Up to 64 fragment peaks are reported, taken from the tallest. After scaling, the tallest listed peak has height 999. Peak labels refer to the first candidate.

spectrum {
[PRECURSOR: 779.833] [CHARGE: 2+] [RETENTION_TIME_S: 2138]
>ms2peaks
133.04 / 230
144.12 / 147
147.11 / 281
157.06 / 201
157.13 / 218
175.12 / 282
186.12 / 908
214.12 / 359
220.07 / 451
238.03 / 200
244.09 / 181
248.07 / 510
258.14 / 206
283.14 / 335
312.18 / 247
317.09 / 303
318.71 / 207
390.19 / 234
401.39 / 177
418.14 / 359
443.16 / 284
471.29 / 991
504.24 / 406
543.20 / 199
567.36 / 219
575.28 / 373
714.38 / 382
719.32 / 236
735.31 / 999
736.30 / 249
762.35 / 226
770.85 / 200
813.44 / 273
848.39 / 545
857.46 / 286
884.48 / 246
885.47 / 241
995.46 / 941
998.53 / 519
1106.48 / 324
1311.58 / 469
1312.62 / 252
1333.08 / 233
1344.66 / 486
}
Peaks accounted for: 735.31 = y6 | 995.46 = y8 | 848.39 = y7 | 248.07 = b2 | 1311.58 = y11 | 220.07 = a2 | 504.24 = y4 | 575.28 = y5 | 1106.48 = y9-NH3 | 317.09 = b3-H2O | 147.11 = y1 | 390.19 = y3 | 133.04 = a1 | 258.14 = y2-H2O | 244.09 = int(NE)
Candidate: C[Carbamidomethyl]SSTQFLC[Carbamidomethyl]ANNEK (high, 99%)
Formula: C62H99N19O24S2
Theoretical neutral mass: 1557.6552 Da
Observed mass: 1557.651 Da

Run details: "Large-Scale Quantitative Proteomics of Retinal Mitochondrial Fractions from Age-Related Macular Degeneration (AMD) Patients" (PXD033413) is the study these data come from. Taxon: Homo sapiens. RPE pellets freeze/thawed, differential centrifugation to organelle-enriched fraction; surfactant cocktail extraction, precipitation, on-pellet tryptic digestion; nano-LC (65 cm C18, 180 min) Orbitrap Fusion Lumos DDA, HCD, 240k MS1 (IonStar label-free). Sample conditions: material: retinal pigment epithelium, organelle-enriched fraction; clinical group: no AMD (Minnesota Grading System stage 1). The peptides result from digestion with trypsin. Tandem mass spectra were obtained on Orbitrap Fusion Lumos.